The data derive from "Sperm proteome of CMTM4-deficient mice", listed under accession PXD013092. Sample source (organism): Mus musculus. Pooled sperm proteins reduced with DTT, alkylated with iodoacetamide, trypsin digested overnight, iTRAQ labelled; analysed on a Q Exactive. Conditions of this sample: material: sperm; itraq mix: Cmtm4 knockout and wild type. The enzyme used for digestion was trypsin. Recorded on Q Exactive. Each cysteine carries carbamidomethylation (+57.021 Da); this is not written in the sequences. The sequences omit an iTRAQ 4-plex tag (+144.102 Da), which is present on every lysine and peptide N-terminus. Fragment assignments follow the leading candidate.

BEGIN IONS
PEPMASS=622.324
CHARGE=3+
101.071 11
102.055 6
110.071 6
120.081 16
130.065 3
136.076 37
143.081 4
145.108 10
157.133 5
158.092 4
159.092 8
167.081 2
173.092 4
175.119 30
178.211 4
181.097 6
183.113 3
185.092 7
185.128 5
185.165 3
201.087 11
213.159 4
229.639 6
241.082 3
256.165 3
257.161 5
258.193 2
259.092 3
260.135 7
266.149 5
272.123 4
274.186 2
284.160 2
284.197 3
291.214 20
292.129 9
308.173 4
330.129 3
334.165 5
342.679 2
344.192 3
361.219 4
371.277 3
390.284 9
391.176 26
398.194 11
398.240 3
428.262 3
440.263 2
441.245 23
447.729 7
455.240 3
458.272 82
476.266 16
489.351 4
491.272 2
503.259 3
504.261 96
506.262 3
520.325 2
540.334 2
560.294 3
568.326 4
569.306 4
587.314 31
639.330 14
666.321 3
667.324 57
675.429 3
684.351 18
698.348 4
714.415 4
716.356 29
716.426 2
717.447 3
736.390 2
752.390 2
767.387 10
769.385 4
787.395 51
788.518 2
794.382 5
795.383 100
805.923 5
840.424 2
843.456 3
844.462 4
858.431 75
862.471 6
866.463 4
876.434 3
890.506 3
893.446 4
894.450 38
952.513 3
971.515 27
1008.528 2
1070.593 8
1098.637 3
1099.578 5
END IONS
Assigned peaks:
175.12 → y1 +R
274.19 → y2 +V
361.22 → y3 +S
458.27 → y4 +P
229.64 → y4++
587.31 → y5 +E
716.36 → y6 +E
787.40 → y7 +A
858.43 → y8 +A
971.52 → y9 +L
1070.59 → y10 +V
260.14 → b1 +D
391.18 → b2 +M
504.26 → b3 +L
667.32 → b4 +Y
795.38 → b5 +Q
894.45 → b6 +V
158.09 → y1-NH3
257.16 → y2-NH3
344.19 → y3-NH3
440.26 → y4-H2O
441.25 → y4-NH3
569.31 → y5-H2O
698.35 → y6-H2O
769.39 → y7-H2O
840.42 → y8-H2O
876.43 → b6-H2O
476.27 → a3
639.33 → a4
767.39 → a5
143.08 → int AA
157.13 → int LA-CO
167.08 → int PS-H2O
173.09 → int AE-CO
185.09 → int PS
185.13 → int LA
185.17 → int VL-CO
201.09 → int AE
213.16 → int VL
241.08 → int EE-H2O
256.17 → int LAA
259.09 → int EE
266.15 → int PSV-H2O
272.12 → int AAE
284.16 → int PSV
284.20 → int VLA
292.13 → int YQ
330.13 → int AEE
101.07 → imm. Q
102.06 → imm. E
136.08 → imm. Y
145.11 → cleaved tag
Peptide: DMLYQVLAAEEPSVR, probability 99%
Elemental formula: C79[13C]3H133N20[15N]O26S | Calculated mass: 1863.9522 Da | Explained intensity: 80% | Stretches of unproven order: none